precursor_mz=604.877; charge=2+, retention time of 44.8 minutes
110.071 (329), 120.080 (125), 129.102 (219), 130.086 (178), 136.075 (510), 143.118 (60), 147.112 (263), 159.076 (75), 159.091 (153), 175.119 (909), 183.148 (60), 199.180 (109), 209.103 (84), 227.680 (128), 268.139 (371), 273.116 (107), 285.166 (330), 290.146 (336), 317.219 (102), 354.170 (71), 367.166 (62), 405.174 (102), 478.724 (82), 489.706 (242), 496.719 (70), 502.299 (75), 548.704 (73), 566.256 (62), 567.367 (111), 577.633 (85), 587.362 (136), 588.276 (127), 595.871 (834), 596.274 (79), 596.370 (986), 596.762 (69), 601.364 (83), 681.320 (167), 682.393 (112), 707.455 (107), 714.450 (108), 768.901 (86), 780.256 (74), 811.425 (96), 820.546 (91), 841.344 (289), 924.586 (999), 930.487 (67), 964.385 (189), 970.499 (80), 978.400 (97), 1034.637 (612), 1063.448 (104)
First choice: QRPLLVLVDR - near certain
Elemental formula: C54H97N17O14; Explained intensity: 54%; Bonds covered: 7 of 9; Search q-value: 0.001; Source protein: Sec1 family domain-containing protein 1 (SCFD1, Q8WVM8); Protein positions: 254-263; Observed mass: 1207.739 Da; Peptide ends: one end was not made by the enzyme; Stretches of unproven order: Q1-R2, P3-L4
Fragment annotation: y1 (175.119); y2 (290.146); y4 (502.299); y5 (601.364); y6 (714.450); y8 (924.586); b2 (285.166); b6 (707.455); b7 (820.546); b9 (1034.637); y2-NH3 (273.116); b2-NH3 (268.139); precursor-H2O++ (595.871); precursor-H2O++ M+1 (596.370)

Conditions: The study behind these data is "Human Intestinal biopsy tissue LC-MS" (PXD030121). Origin (species): Homo sapiens. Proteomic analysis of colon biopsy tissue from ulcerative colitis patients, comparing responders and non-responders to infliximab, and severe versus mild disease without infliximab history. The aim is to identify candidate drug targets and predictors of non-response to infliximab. Biopsy ground in liquid nitrogen, TCA/acetone precipitation, urea solubilisation, reduction/alkylation, trypsin digestion; EASY-nLC 1200 nanoflow LC, Orbitrap Exploris 480, label-free. Cleavage enzyme: trypsin. The mass spectrometer used was Orbitrap Exploris 480, with HCD as the fragmentation method.